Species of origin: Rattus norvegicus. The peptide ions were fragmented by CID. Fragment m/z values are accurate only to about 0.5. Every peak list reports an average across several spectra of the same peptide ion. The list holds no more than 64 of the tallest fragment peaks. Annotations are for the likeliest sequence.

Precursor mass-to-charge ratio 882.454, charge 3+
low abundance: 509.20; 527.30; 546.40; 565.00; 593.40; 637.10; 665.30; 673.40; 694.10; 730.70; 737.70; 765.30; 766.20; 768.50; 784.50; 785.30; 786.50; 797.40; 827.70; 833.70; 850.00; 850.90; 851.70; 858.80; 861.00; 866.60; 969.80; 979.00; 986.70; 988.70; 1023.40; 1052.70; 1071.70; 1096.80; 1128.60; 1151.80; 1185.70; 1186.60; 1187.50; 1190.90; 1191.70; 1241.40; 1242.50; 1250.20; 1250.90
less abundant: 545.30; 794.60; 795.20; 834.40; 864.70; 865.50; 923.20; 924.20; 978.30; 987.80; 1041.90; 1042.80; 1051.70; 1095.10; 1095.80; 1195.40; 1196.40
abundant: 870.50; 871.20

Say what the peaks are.
545.30 is y5; 1195.40 is y28²⁺; 794.60 is y20²⁺; 987.80 is y24²⁺; 923.20 is y23²⁺; 1095.10 is y26²⁺; 1051.70 is y25²⁺; 766.20 is y19²⁺; 850.90 is y21²⁺; 527.30 is y5-H2O or b5-NH3; 546.40 is y5 isotope; 737.70 is y18²⁺; 694.10 is y17²⁺; 673.40 is y6; 1185.70 is y14; 637.10 is y15²⁺; 1151.80 is y27²⁺; 1128.60 is y13; 1186.60 is y14 isotope; 1071.70 is y12

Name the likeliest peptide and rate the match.
QQSLSKEGSIGGSGGSGGGGGGGLKPSITK
P(correct): 0.99
Could also be: n/a

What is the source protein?
Ras/Rap GTPase-activating protein SynGAP (Syngap1, Q9QUH6), residues 1106 to 1135.

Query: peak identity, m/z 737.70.
The peak at m/z 737.70 is the ion y18²⁺, which here means the last 18 residues (SGGSGGGGGGGLKPSITK), charge 2+.

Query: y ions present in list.
y5, y6, y12, y13, y14, y15, y17, y18, y19, y20, y21, y23, y24, y25, y26, y27 and y28.